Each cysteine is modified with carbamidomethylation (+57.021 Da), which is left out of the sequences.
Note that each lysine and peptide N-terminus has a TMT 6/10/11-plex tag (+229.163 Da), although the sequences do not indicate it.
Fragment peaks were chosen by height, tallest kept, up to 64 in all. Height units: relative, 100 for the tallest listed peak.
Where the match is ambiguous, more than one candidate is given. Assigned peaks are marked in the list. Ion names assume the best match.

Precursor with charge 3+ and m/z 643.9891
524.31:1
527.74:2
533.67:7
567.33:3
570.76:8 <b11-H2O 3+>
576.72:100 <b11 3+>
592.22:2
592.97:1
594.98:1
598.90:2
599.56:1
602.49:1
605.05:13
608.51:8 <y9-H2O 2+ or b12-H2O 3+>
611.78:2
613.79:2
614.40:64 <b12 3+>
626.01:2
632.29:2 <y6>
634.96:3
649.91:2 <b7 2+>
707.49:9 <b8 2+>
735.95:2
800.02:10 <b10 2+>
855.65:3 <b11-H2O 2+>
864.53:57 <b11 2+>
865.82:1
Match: HSENKEDDGQEIA [99%]
Modified residues: only the fixed ones | Elemental formula: C74[13C]8H130N20[15N]2O31 | Theoretical neutral mass: 1928.9481 Da | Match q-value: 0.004 | Species: Rattus norvegicus

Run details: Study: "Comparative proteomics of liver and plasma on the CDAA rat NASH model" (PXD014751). Material from Rattus norvegicus was analysed. Sample details: strain: Han Wistar (RjHan:WI); time: 12 weeks on diet; diet: CDAA and CSAA animals mixed in one TMT plex. Proteins were proteolysed with trypsin. The fragmentation method was CID, and the measurements were made on Orbitrap Fusion Lumos. MS2 resolution: low (0.5 m/z tolerance).